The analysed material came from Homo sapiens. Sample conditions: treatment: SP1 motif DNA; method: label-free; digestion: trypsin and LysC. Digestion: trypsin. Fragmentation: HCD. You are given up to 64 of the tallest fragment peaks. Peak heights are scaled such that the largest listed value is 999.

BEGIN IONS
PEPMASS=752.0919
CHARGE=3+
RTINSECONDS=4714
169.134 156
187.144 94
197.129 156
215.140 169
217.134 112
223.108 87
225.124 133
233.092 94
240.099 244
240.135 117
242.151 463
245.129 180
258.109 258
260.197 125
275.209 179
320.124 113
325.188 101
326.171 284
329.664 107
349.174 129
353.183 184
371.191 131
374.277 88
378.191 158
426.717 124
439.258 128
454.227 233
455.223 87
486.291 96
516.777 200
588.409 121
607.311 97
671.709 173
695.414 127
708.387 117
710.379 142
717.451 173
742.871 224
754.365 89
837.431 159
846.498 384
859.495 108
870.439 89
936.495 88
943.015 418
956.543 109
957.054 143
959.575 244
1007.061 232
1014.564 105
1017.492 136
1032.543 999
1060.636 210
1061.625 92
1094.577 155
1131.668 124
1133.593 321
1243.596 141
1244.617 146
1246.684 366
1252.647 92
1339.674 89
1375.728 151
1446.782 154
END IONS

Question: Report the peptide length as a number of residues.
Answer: The peptide is 20 residues long.

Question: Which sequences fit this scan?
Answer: LQKPVEIAEDATLEETLVKK - 0.99

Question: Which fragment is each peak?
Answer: b2-NH3 (225.124), b2 (242.151), y2 (275.209), int. PVE (326.171), y3 (374.277), int. PVEI (439.258), y5 (588.409), y18+++ (671.709), b6 (695.414), y6 (717.451), y7 (846.498), y17++ (943.015), y8 (959.575), y18++ (1007.061), y9 (1060.636), y10 (1131.668), y11 (1246.684), y12 (1375.728), y13 (1446.782)
Likely also present: EQLTPSQIMSLEK (2+), giving b2 (258.109), b3 (371.191), y5 (607.311), y9 (1032.543), y10 (1133.593)